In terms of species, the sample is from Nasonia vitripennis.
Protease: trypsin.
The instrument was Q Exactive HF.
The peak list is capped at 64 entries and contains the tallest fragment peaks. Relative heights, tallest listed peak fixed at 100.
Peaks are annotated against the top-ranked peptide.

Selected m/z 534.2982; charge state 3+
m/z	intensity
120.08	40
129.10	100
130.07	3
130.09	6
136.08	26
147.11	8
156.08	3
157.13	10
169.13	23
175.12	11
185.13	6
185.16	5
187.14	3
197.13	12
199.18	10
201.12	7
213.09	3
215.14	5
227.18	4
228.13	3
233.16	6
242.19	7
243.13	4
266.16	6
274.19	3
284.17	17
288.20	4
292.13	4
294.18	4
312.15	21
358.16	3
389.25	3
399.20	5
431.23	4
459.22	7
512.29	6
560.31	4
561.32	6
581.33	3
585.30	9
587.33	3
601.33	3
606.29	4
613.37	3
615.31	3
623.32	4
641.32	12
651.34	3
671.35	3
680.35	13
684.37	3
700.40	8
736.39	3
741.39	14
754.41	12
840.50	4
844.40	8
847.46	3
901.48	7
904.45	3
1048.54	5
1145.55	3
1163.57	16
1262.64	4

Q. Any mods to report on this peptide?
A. No modification to report.

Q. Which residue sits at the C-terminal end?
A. K = lysine.

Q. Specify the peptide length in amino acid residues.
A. Residue count: 13.

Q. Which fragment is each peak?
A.
147.11 y1
284.17 y2
399.20 y3
512.29 y4
641.32 y5
754.41 y6
901.48 y7
1048.54 y8
1163.57 y9
1262.64 y10
680.35 y11^2
242.19 b2
700.40 b6
129.10 y1-18
130.09 y1-17
266.16 y2-18
623.32 y5-18
736.39 y6-18
1145.55 y9-18
671.35 y11-18^2
312.15 int(PVD)
358.16 int(ELD)
459.22 int(PVDF)
606.29 int(PVDFF)
120.08 imm. F

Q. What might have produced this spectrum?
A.
  IKPVDFFLELDHK (99%)
Another precursor seems to contribute: FKIPDVYGVYQFK/3 at m/z 535.29, with y2 294.18, b3 389.25, y4 585.30, b5 601.33, y5 684.37, y6 741.39, y7 904.45